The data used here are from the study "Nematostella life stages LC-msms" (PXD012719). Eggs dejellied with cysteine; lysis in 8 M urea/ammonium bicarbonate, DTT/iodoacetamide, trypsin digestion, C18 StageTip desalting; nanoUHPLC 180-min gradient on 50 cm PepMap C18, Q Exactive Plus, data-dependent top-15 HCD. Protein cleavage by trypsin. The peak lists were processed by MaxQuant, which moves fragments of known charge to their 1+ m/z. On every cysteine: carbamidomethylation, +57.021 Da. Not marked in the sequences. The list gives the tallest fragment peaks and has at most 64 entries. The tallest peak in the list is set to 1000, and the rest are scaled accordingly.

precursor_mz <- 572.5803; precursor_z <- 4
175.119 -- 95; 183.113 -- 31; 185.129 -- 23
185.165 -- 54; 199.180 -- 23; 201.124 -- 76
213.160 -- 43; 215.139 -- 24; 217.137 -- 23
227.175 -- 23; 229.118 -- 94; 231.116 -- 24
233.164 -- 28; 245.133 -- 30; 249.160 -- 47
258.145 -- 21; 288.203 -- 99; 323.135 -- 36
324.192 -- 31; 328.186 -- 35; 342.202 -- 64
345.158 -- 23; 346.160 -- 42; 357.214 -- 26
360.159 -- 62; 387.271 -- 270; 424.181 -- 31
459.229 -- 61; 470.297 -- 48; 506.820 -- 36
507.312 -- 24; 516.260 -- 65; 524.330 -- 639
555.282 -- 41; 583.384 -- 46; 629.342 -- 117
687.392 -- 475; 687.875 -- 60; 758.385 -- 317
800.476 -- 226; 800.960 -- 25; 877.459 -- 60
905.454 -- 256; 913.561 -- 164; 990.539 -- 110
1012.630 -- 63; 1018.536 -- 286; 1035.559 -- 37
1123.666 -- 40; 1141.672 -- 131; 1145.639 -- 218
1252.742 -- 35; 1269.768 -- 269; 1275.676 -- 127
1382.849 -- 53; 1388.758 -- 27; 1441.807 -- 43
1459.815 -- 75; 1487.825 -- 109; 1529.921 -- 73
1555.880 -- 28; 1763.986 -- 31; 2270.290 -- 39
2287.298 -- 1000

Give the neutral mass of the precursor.
2286.292 Da, the result of (m/z minus 1.00728) times 4.

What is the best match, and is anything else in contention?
{"LMRDIEFLKEVLLYHVIR": 0.99}

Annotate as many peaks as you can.
2287.30 = precursor | 524.33 = y4 | 687.39 = y5 | 758.39 = b6 | 1018.54 = b8 | 387.27 = y3 | 1269.77 = y10 | 905.45 = b7 | 800.48 = y6 | 913.56 = y7 | 1141.67 = y9 | 1275.68 = b10 | 629.34 = b5 | 990.54 = a8 | 1487.83 = b12 | 288.20 = y2 | 175.12 = y1 | 229.12 = int. DI | 201.12 = int. DI-CO | 1529.92 = y12 | 516.26 = b4 | 342.20 = int. EVL | 1012.63 = y8 | 877.46 = a7 | 687.88 = b11²⁺ | 185.17 = int. VL-CO | 1382.85 = y11 | 470.30 = int. LKEV | 213.16 = int. VL | 1123.67 = y9-H2O | 506.82 = y8²⁺ | 1252.74 = y10-NH3 | 1763.99 = b14 | 324.19 = int. EVL-H2O | 245.13 = b2 | 357.21 = int. KEV | 800.96 = b13²⁺ | 227.18 = int. LL | 217.14 = a2 | 199.18 = int. LL-CO | 258.15 = int. KE

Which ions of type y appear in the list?
y1, y2, y3, y4, y5, y6, y7, y8, y9, y10, y11 and y12.

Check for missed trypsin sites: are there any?
2 in total, after R3 and K9.